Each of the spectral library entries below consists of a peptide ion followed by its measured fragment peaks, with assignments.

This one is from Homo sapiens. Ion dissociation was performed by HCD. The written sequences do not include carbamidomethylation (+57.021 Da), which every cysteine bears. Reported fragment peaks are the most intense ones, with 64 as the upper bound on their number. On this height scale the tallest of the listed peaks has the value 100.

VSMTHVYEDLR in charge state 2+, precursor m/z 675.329
110.071 13 [Imm-H]
120.081 18
129.102 11
130.086 3
136.076 9 [Imm-Y]
144.080 5
147.113 6
158.092 5 [y1-NH3]
175.119 16 [y1]
187.107 8 [b2]
199.181 5
204.134 8
237.134 6 [int HV]
239.113 8 [int TH]
255.170 10
260.197 2
271.176 3 [y2-NH3]
272.086 6
272.171 4
275.170 9
288.203 100 [y2]
300.137 5 [b3-H2O]
338.181 3 [int THV]
402.238 16
403.228 4 [y3]
422.240 9
466.234 14 [y7 2+]
473.273 6
494.753 11
503.257 3
510.249 5
516.759 11 [y8 2+]
528.259 11 [a5]
532.269 3 [y4]
533.280 14
538.242 7 [b5-H2O]
556.256 16 [b5]
558.298 13
582.278 8 [y9 2+]
625.799 8 [y10 2+]
626.299 9 [y10 2+ iso1]
627.328 6 [a6]
643.312 5
644.265 3
655.324 18 [b6]
666.324 6 [parent-H2O 2+]
695.335 38 [y5]
705.368 14
794.405 37 [y6]
818.380 5 [b7]
833.429 2
889.440 3
891.441 7
931.461 28 [y7]
937.399 2
962.477 3
988.497 15
1032.514 16 [y8]
1036.473 5
1044.454 5 [b9-H2O]
1062.459 19 [b9]
1065.544 10
1163.544 5 [y9]
1250.586 2 [y10]
Confidence: secure, 99%

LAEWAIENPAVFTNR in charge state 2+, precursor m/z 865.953
120.082 6 [Imm-F]
124.299 4
125.072 4
154.133 5
157.135 14 [a2]
159.093 12 [Imm-W]
180.586 5
185.130 13 [b2]
258.127 9 [int WA]
263.661 6
298.120 6
314.173 28 [b3]
349.474 6
376.053 6
385.211 9
387.168 30 [int AEW]
455.235 10
458.209 15 [int AEWA]
478.837 6
526.273 11
537.283 37 [y4]
571.295 33 [b5]
604.410 7
707.391 11 [y6]
741.384 9
804.445 80 [y7]
805.437 15
885.446 10
918.483 58 [y8]
1047.539 100 [y9]
1160.623 78 [y10]
1161.612 25
1231.663 52 [y11]
1736.728 10
Confidence: secure, 99%

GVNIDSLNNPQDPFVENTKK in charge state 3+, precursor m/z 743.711
110.072 11
115.087 8
120.082 23 [Imm-F]
129.103 100 [a2]
130.087 8 [y1-NH3]
136.076 32
147.113 15 [y1]
155.118 6
157.098 43 [b2]
173.129 6 [int SL-CO]
175.119 5
183.114 8 [int SL-H2O]
183.150 14
185.165 11
200.140 41 [int NI-CO]
201.124 6 [int SL]
211.145 14
219.150 10
226.097 5
226.119 26 [int PQ]
228.135 17 [int NI]
244.165 9
245.129 7 [int PF]
246.129 8
249.161 31
267.109 7
271.141 51 [b3]
277.156 18
298.141 9
341.147 30 [int PQD]
343.164 6 [int NID]
356.229 6
371.175 5
386.151 10
430.193 6 [int NIDS]
490.300 8 [y4]
524.267 17
544.236 7
589.277 12
619.345 15 [y5]
620.332 10
621.328 13
651.840 16 [y11 2+]
657.240 8
657.753 7
708.864 5 [y12 2+]
715.356 6
718.414 9 [y6]
725.379 6
733.412 11
832.487 14
837.394 11
875.435 7
923.457 5 [y16 2+]
945.565 9
962.534 59 [y8]
1016.521 8
1046.619 11
1047.549 9
1077.567 16 [y9]
1209.684 14
1241.623 6
1302.676 34 [y11]
1416.715 6 [y12]
Confidence: secure, 99%

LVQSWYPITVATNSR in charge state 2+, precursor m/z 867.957
101.071 21 [Imm-Q]
102.055 5
110.071 11
115.086 6
120.081 32
127.087 11
129.102 27
136.076 21 [Imm-Y]
141.102 5
143.081 11
143.118 6
147.112 5
155.081 13 [int AT-H2O]
159.091 14 [Imm-W]
167.081 4
169.096 4
171.076 26
173.092 4 [int AT]
175.119 9 [y1]
183.112 14 [int TV-H2O]
183.148 8
185.165 16 [a2]
188.103 4 [int QS-CO]
198.087 9 [int QS-H2O]
201.086 5
201.123 5 [int TV]
211.107 5
213.159 11 [b2]
216.098 7 [int QS]
226.118 8
228.134 7 [int VQ]
242.113 6
257.113 4
268.128 8
274.117 8 [int SW]
282.180 4
283.138 4
285.154 4
293.113 4
294.181 4
297.155 4
340.149 9
341.218 9 [b3]
358.161 6
384.164 5 [int QSW-H2O]
402.175 5 [int QSW]
410.243 8 [b4-H2O]
428.253 6 [b4]
437.180 7 [int SWY]
477.241 4 [y4]
503.211 5
548.283 7 [y5]
596.309 5
647.341 5 [y6]
717.403 11
748.394 9 [y7]
815.417 5
854.468 7
941.511 4 [y9-NH3]
958.529 100 [y9]
1121.593 46 [y10]
1123.583 6
1307.680 13 [y11]
1394.699 16 [y12]
Confidence: secure, 99%

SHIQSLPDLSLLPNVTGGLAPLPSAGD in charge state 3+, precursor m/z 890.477
120.081 3
129.066 4 [int AG]
129.102 3
134.045 8 [y1]
157.097 7 [int PS-CO]
159.077 3 [int TG]
167.081 16 [int PS-H2O]
173.128 2 [int SL-CO]
183.149 6 [int LP-CO]
185.092 15 [int PS]
191.066 14 [y2]
201.124 2 [int SL]
211.144 4 [int LP]
212.103 14 [int PN]
213.087 10 [int PD]
216.097 3 [int QS]
225.098 9 [b2]
238.118 20 [int PSA-H2O]
256.129 11 [int PSA]
262.103 11 [y3]
311.171 11 [int PNV]
313.150 8 [int PSAG]
326.171 5 [int LPD]
338.182 7 [b3]
349.134 6 [y4]
359.121 2
394.208 3
395.190 12
412.220 3 [int PNVT]
413.201 2 [int SLPD]
428.177 7 [y5-H2O]
446.187 100 [y5]
466.240 5 [b4]
508.272 4
509.230 2
516.777 2
526.289 3 [int PDLSL]
530.776 6 [b10-H2O 2+]
535.260 4 [b5-H2O]
539.782 3 [b10 2+]
553.266 4 [b5]
587.316 3 [b11-H2O 2+]
611.357 4
621.346 3
622.324 3
639.360 7
648.346 19 [b6-H2O]
656.323 14 [y7]
666.356 18 [b6]
692.374 3
693.355 5
710.385 9
727.360 6 [y8]
878.437 6 [b8]
903.492 3
920.520 6
991.516 5 [b9]
1060.541 16 [b10-H2O]
1078.554 5 [b10]
1173.624 6 [b11-H2O]
1175.637 2
1191.634 7 [b11]
1304.719 12 [b12]
1365.720 2
Confidence: secure, 99%

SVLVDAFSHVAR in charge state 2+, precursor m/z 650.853
110.072 1 [Imm-H]
114.091 4
120.081 3 [Imm-F]
159.113 70 [a2]
175.119 8 [y1]
185.148 1
185.165 25 [int VL-CO]
187.107 74 [b2]
213.160 10 [int VL]
215.102 4 [int VD]
227.175 2
237.135 2 [int HV]
246.155 8 [y2]
255.170 15
282.180 4 [b3-H2O]
285.162 3
286.139 3 [int VDA]
300.191 42 [b3]
324.166 3 [int SHV]
328.186 13 [int LVD]
334.139 2 [int DAF]
345.224 6 [y3]
355.159 2
358.695 4 [y6 2+]
371.265 3
372.165 1 [int FSH]
394.213 4 [y7 2+]
397.208 1
451.726 9 [y8 2+]
468.245 1
482.282 14 [y4]
486.252 1
496.276 1 [b5-H2O]
501.260 8 [y9 2+]
514.280 3 [b5]
542.272 1
557.801 6 [y10 2+]
558.227 2
569.314 31 [y5]
657.293 5
716.383 37 [y6]
728.332 1
756.366 1
770.397 3 [y7-NH3]
787.419 49 [y7]
884.436 3 [y8-H2O]
885.425 5 [y8-NH3]
902.446 100 [y8]
983.510 1 [y9-H2O]
984.494 1 [y9-NH3]
1001.513 41 [y9]
1114.600 25 [y10]
Confidence: secure, 99%